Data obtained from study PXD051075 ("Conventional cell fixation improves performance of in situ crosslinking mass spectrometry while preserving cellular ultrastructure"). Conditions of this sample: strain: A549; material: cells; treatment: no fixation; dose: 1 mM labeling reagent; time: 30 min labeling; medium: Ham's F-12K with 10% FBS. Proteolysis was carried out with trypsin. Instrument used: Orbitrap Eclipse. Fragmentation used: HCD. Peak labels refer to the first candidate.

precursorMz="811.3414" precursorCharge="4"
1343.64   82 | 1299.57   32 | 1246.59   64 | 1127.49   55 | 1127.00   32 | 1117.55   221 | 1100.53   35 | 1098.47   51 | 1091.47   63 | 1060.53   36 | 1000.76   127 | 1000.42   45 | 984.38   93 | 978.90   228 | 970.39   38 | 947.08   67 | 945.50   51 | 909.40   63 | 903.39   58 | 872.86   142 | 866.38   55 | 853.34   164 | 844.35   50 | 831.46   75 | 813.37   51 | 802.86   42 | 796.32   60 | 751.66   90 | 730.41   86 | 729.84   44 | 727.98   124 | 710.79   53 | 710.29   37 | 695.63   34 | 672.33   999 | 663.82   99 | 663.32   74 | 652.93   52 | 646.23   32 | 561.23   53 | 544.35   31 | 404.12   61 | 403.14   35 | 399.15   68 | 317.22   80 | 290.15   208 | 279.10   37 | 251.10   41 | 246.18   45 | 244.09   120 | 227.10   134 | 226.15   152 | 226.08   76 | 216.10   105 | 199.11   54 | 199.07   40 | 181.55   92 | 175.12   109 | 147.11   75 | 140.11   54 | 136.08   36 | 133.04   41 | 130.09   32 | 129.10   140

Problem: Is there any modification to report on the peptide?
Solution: Yes, it bears carbamidomethylation on C3, carbamidomethylation on C6 and propionylation on K7.

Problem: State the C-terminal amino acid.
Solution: Arginine (R)

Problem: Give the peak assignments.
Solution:
175.12,y1 +R
290.15,y2 +D
796.32,y7
853.34,y8 +G
984.38,y9 +M
561.23,y10++ +H
710.29,y14++
844.35,y18++
872.86,y19++ +G
978.90,y21++ +PD
652.93,y21+++
695.63,y22+++ +K
1091.47,y23++ +P
727.98,y23+++
1127.00,y24++ +A
751.66,y24+++
866.38,y26+++ +C(cam)K(prop)
947.08,y28+++ +NQ
1000.42,y29+++ +C(cam)
244.09,b2 +NE
404.12,b3 +C(cam)
646.23,b5 +NQ
970.39,y21-NH3++
226.08,b2-H2O
903.39,b17-H2O++
216.10,a2
403.14,int C(cam)NQ
133.04,imm C(cam)
136.08,imm Y
710.79,y14++ M+1
1000.76,y29+++ M+1
1127.49,y24++ M+1

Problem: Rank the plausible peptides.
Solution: NEC(cam)NQC(cam)K(prop)APKPDGPGGGPGGSHMGGNYGDDR (confidence 0.85); alternatively none of these (confidence 0.15)